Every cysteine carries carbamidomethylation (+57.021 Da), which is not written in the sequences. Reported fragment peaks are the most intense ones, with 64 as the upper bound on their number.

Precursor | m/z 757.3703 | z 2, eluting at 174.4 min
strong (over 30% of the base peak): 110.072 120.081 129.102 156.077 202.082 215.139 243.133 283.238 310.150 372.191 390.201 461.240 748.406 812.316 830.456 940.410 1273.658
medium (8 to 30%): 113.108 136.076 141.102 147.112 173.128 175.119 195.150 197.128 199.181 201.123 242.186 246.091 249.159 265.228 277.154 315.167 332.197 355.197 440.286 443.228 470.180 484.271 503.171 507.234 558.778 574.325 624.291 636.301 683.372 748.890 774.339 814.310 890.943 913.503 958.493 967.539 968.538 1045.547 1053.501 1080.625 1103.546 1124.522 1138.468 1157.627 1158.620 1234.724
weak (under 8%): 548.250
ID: ELFALKPMNCPGH - secure
PTMs: only the fixed ones | Molecular formula: C67H104N18O18S2 | Precursor error: +2.8 ppm | Backbone bonds with an ion: 8 of 12 | Source protein: Threonine--tRNA ligase 1, cytoplasmic (TARS1, P26639) | Taxon: Homo sapiens | Neutral mass: 1512.726 Da
Marked peaks:
| m/z | ion |
|---|---|
| 110.072 | imm H |
| 120.081 | imm F |
| 156.077 | y1 |
| 215.139 | a2 |
| 242.186 | LK internal |
| 243.133 | b2 |
| 246.091 | MN internal |
| 310.150 | y3 |
| 332.197 | LFA internal |
| 372.191 | b3-H2O |
| 390.201 | b3 |
| 443.228 | b4-H2O |
| 461.240 | b4 |
| 470.180 | y4 |
| 503.171 | PMNC internal |
| 574.325 | b5 |
| 636.301 | y11++ |
| 812.316 | y7 |
| 940.410 | y8 |
| 1053.501 | y9 |
| 1124.522 | y10 |

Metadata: The sample was sourced from Homo sapiens. Experimental condition: material: peripheral blood mononuclear cell nuclear extract; treatment: none (nuclear proteome); extract: nuclear extract, FASP digest; method: label-free, SAX fractionation; fraction: SAX pH 11. Fragmentation mode: HCD.